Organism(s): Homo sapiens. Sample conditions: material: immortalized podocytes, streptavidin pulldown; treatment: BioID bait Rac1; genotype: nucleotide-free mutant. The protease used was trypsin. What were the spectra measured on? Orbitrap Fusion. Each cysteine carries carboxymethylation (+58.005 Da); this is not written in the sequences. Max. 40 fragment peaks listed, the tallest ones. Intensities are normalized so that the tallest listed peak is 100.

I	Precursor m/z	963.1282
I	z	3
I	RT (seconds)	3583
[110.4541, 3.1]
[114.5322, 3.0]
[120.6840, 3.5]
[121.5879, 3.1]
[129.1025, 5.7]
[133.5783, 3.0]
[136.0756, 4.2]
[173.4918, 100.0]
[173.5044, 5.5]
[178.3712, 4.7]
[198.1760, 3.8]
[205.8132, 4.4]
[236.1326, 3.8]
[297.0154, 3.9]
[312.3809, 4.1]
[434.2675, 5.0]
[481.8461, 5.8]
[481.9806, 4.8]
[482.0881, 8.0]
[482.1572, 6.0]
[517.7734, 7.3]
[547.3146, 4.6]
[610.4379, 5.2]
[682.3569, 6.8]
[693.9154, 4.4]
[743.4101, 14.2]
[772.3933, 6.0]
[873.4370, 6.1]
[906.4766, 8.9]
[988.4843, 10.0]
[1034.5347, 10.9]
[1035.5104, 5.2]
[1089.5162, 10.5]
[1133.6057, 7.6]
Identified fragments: 434.2675 = y4; 772.3933 = y7 +SNH; 873.4370 = y8 +T; 988.4843 = y9 +D; 1089.5162 = y10 +T; 743.4101 = b7; 906.4766 = b8 +Y; 1034.5347 = b9 +Q; 517.7734 = b9++; 1133.6057 = b10 +V; 129.1025 = y1-H2O; 136.0756 = immonium Y
Likeliest peptide: KQATTNVYQVQTGSEYTDTSNHSSLK
Match confidence: probable
PTMs: none; Matched intensity: 33%; Cleavages seen: 9 of 25; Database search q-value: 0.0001; Protein match: ARF GTPase-activating protein GIT2 (GIT2, Q14161); Position in protein: 477-502; Precursor neutral mass: 2886.363 Da